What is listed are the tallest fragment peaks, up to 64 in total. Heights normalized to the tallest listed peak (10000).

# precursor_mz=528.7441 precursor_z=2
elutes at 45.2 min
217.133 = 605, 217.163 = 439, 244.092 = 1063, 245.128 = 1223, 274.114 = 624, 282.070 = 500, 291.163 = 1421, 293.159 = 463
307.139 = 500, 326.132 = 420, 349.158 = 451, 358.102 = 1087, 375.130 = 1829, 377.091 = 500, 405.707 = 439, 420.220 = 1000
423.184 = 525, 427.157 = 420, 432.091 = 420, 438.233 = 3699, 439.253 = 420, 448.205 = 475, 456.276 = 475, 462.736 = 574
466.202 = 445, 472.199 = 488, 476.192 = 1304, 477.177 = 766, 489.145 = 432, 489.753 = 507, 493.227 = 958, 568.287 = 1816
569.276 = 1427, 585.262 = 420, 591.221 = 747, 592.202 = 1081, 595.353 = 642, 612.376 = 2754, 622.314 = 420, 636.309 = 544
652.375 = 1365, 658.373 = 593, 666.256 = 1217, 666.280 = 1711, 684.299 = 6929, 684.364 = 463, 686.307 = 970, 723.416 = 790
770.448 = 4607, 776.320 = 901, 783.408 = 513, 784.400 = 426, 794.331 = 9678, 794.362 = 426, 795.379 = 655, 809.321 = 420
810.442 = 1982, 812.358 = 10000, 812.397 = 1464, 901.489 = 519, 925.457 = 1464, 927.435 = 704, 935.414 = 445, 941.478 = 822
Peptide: MIQDMFSGK
Certainty: confident
Next best: none
Modified residues: none; Chemical formula: C45H73N11O14S2; Precursor mass error: -4.1 ppm; Matched intensity: 38%; Protein match: Pentraxin family member (LOC116063851, A0A8D0CUH9); Location: 185-193; Measured neutral mass: 1055.474 Da; Stretches of unproven order: S7-K9
Fragment assignments:
812.36	y7
684.30	y6
438.23	y4
375.13	internal QDM
666.28	y6-H2O
925.46	y8
569.28	y5
291.16	y3
245.13	b2
420.22	y4-H2O
217.13	a2
794.36	y7-H2O

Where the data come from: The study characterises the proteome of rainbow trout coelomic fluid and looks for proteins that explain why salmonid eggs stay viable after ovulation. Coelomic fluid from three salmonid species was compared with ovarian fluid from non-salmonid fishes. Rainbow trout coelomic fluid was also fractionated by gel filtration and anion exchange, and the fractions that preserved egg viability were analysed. Digestion: trypsin. MS/MS acquired on timsTOF Pro.